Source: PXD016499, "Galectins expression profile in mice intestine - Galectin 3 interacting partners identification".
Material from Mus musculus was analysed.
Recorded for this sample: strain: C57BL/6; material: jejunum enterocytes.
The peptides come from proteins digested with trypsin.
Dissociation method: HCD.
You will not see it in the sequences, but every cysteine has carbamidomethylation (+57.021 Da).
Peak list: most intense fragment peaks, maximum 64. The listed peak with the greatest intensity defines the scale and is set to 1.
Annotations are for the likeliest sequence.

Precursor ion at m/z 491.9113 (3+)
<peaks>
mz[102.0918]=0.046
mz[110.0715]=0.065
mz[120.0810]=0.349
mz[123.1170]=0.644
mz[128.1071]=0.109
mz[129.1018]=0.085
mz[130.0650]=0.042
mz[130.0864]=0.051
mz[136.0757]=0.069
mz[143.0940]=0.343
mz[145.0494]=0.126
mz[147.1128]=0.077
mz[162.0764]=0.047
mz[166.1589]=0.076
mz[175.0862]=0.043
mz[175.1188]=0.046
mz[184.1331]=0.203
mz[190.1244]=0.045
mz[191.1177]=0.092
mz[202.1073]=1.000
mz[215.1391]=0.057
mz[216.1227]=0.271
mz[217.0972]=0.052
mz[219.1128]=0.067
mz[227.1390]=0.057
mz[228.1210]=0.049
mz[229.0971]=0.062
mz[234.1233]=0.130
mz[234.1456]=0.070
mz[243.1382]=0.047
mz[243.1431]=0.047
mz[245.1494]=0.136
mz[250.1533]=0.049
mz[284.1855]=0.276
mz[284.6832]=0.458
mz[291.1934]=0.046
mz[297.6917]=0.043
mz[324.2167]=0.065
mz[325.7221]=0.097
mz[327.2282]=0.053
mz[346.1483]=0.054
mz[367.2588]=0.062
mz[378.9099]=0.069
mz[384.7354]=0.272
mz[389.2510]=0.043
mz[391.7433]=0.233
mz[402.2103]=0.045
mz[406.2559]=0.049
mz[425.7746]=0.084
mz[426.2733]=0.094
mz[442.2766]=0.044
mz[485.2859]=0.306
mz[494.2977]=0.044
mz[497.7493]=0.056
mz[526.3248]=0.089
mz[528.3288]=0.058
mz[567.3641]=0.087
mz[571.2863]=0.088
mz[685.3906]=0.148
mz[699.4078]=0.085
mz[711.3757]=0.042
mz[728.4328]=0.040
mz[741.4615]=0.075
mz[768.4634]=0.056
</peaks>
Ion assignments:
* 147.1128 = y1
* 234.1456 = y2
* 494.2977 = y4
* 497.7493 = y8^2
* 571.2863 = y9^2
* 129.1018 = y1-18
* 130.0864 = y1-17
* 234.1233 = a2
* 110.0715 = H immonium
* 120.0810 = F immonium
* 136.0757 = Y immonium
Peptide candidates: {"NFAFAEHYFLSK": "strong, 90%"}
Mods: none | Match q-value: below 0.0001 | Protein: unspecific monooxygenase (Cyp2c65, Q148B1) | Species: Mus musculus | Measured neutral mass: 1472.712 Da | Order taken from the database: N1-A3, A5-Y8, F9-L10